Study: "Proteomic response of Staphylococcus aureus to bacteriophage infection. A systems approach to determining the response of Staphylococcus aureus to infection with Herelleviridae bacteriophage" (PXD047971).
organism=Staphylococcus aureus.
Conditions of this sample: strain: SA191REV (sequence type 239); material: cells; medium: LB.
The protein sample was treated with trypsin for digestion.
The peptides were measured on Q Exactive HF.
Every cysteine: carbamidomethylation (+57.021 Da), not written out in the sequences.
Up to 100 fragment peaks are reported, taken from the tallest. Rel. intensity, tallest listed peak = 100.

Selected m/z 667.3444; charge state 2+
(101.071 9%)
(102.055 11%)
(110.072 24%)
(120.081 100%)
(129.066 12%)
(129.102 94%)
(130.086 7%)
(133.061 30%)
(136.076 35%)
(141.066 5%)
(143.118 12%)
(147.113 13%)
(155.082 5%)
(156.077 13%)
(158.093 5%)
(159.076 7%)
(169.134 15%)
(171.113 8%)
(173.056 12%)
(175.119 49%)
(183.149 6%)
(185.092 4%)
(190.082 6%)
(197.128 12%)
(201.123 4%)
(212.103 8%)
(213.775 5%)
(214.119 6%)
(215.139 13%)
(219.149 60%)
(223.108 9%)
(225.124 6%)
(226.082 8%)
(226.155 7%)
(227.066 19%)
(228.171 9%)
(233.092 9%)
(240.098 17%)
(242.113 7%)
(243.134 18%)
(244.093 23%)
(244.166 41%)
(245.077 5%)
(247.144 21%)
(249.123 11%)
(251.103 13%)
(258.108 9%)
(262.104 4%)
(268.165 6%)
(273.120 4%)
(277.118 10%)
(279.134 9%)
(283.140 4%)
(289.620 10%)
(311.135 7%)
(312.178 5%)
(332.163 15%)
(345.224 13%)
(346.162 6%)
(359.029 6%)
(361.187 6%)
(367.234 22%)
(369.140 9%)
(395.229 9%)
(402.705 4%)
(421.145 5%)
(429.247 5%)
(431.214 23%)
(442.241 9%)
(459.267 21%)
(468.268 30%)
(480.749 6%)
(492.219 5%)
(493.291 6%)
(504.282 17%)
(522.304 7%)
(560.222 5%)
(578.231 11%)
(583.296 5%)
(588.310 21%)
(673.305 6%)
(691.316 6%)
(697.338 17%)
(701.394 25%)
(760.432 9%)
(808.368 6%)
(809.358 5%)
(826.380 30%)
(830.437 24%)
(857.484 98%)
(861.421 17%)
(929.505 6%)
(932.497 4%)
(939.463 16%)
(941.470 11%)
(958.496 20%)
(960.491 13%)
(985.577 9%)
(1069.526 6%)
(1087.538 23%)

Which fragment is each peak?
ion	m/z
y1 +R	175.119
y3 +GL	345.224
y4 +N	459.267
y5 +E	588.310
y6 +L	701.394
y7 +E	830.437
y8 +Q	958.496
y9 +E	1087.538
b2 +VF	247.144
y1-NH3	158.093
y4-NH3	442.241
y8-NH3	941.470
y9-H2O	1069.526
a2	219.149
immonium Q	101.071
immonium E	102.055
immonium F	120.081

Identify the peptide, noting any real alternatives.
VFEQELENGLR
Confidence: 90%
Other candidates: none close

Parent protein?
Peptidase, M16 family (NCTC7972_00667, A0A8G2HZ14), residues 13 to 23 (other genes whose proteins hold it: 15).